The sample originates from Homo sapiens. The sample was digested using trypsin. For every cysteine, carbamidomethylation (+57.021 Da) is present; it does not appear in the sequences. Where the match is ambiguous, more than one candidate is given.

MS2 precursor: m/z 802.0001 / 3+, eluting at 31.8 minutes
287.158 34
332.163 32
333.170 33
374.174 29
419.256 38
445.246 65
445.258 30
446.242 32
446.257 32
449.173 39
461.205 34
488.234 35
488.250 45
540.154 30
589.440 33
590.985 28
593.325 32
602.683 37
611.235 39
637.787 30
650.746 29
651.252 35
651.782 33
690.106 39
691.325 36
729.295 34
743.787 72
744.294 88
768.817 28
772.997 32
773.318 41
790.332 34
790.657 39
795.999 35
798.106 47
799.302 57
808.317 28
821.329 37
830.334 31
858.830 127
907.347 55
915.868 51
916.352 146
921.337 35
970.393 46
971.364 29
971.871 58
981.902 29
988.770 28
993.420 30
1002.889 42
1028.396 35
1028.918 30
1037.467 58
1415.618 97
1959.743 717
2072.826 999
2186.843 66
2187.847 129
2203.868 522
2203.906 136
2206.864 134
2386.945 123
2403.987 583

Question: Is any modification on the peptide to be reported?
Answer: Affirmative: phosphorylation on Y13.

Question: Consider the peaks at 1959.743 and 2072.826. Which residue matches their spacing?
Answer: Difference 113.083, in line with leucine or isoleucine (L/I) (residue mass 113.084).

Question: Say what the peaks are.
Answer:
488.250	y4
743.787	y11^2
808.317	y12^2
858.830	y13^2
915.868	y14^2
1959.743	y15
2072.826	y16
2203.868	y17
332.163	b3
445.246	b4
651.782	b11^2
1415.618	b12
729.295	y6-NH3
971.364	y7-H2O
799.302	y12-H2O^2
907.347	y14-NH3^2
971.871	y15-NH3^2
1028.396	y16-NH3^2
2186.843	y17-NH3
821.329	b13-NH3^2
795.999	p-H2O^3
2403.987	p
374.174	internal MLE
744.294	y11^2 isotope
2187.847	y17-NH3 isotope

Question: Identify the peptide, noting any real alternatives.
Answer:
#1 SLMLENTECHSIY[+79.9663]EESPER - 99%

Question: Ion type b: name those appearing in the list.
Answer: b3, b4, b11 and b12.

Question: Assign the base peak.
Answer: The signal at m/z 2072.826 is annotated y16: the last 16 residues (LENTECHSIYEESPER), charge 1+.

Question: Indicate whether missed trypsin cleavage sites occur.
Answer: It has none.